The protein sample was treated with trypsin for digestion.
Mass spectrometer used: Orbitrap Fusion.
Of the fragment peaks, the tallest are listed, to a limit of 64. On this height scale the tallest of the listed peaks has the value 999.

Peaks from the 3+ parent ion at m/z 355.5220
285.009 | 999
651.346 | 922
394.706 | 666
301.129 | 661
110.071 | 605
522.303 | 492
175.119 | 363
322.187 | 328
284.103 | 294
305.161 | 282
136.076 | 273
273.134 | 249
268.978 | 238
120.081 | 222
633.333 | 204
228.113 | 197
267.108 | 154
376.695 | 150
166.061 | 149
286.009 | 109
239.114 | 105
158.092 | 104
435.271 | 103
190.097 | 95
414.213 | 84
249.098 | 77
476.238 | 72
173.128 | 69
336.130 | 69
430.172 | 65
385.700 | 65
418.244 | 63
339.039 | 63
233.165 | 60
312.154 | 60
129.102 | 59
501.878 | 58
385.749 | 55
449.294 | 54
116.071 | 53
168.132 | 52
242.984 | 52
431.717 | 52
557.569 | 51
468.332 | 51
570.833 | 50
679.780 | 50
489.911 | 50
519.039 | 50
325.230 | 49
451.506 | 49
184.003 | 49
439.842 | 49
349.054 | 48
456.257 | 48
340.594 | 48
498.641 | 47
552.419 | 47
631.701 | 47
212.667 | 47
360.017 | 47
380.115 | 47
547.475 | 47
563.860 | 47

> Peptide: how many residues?
Peptide length = 8 residues.

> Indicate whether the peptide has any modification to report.
No.

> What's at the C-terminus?
Arginine, i.e. R.

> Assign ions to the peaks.
110.071 imm H
120.081 imm F
136.076 imm Y
158.092 y1-NH3
175.119 y1
239.114 internal HE-CO
249.098 internal HE-H2O
267.108 internal HE
273.134 internal YH-CO
301.129 internal YH
305.161 y2-NH3
322.187 y2
385.700 y6-H2O^2+
394.706 y6^2+
414.213 b3
418.244 y3-NH3
430.172 internal YHE
435.271 y3
476.238 y7^2+
522.303 y4
633.333 y5-H2O
651.346 y5

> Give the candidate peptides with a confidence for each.
LYHESLFR - secure

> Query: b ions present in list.
b3.

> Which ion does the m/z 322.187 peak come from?
For m/z 322.187, the assignment is y2: the last 2 residues (FR), charge 1+.